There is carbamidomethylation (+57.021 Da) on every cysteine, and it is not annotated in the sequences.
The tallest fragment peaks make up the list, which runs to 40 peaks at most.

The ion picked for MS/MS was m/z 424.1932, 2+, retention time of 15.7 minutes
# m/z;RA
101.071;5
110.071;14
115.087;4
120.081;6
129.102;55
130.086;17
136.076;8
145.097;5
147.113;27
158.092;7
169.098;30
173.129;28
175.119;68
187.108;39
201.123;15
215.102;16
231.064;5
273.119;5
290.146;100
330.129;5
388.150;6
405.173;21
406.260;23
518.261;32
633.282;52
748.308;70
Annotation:
* 175.119 = y1+ +R
* 290.146 = y2+ +D
* 405.173 = y3+ +D
* 518.261 = y4+ +I
* 633.282 = y5+ +D
* 748.308 = y6+ +D
* 215.102 = b2+ +VD
* 330.129 = b3+ +D
* 158.092 = y1-NH3+
* 273.119 = y2-NH3+
* 388.150 = y3-NH3+
* 187.108 = a2+
Best candidate: VDDIDDR - firm, 99%
Formula: C33H54N10O16; Precursor error: -0.1 ppm; Backbone bonds with an ion: 6 of 6; Order taken from the database: none

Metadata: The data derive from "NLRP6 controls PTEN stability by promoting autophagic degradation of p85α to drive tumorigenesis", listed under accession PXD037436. Species sampled: Homo sapiens. Anti-Flag immunoprecipitation of Flag-p85α from transfected cell lysates; 6% SDS-PAGE, in-gel reduction, alkylation and trypsin digestion; nanoLC (Ultimate 3000) Q Exactive, positive mode, DDA top20 HCD. Recorded for this sample: treatment: Flag-p85α plasmid transfection; extract: anti-Flag immunoprecipitation, SDS-PAGE in-gel digest. Peptides were produced with trypsin as the protease. The instrument was Q Exactive, and the fragmentation method was HCD.